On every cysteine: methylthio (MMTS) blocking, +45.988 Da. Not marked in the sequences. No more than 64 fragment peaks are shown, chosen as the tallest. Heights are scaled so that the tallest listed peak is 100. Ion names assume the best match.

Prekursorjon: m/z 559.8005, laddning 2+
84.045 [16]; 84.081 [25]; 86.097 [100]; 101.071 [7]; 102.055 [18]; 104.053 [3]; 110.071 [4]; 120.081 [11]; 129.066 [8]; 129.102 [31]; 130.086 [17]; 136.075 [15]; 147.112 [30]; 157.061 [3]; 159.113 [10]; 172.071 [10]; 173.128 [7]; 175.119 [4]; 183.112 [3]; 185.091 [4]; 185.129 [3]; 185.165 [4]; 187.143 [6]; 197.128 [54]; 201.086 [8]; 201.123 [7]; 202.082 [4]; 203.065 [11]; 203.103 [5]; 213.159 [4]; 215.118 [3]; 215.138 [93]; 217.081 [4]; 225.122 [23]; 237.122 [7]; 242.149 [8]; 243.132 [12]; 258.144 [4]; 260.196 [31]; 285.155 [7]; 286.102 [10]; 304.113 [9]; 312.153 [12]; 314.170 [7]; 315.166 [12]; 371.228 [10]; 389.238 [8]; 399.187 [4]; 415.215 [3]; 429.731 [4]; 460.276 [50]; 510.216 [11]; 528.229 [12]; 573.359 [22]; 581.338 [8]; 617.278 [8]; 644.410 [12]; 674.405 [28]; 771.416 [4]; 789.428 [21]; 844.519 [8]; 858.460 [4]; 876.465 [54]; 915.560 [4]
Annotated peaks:
mz,ion
84.045,Imm-E-H2O
84.081,Imm-K-NH3
86.097,Imm-L/I
102.055,a1
129.102,y1-H2O
130.086,y1-NH3
147.112,y1
173.128,internal-LS-CO
183.112,internal-LS-H2O
185.129,internal-IA
201.086,internal-AE
201.123,internal-LS
203.065,internal-SD
215.138,a2
217.081,internal-DT
225.122,b2-H2O
243.132,b2
260.196,y2
286.102,internal-SDT-H2O
304.113,internal-SDT
312.153,b3-H2O
314.170,internal-IAE
371.228,y3-H2O
389.238,y3
415.215,internal-TIAE
429.731,y8-H2O++
460.276,y4
528.229,b5-H2O
573.359,y5
674.405,y6
771.416,y7-H2O
789.428,y7
858.460,y8-H2O
876.465,y8
Putative peptide: ELSDTIAELK (99%)
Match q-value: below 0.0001; Protein's organism: Saccharomyces cerevisiae; Observed mass: 1117.586 Da

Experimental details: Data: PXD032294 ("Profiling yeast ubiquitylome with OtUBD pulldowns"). Organism of origin: Saccharomyces cerevisiae. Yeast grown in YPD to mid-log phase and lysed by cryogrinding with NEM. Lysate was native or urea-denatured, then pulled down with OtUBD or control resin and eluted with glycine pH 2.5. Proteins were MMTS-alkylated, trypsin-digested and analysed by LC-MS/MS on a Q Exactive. Sample details: material: whole cell lysate, affinity pulldown eluate; medium: YPD; time: mid-exponential phase. The enzyme used for digestion was trypsin. Instrument used: Q Exactive.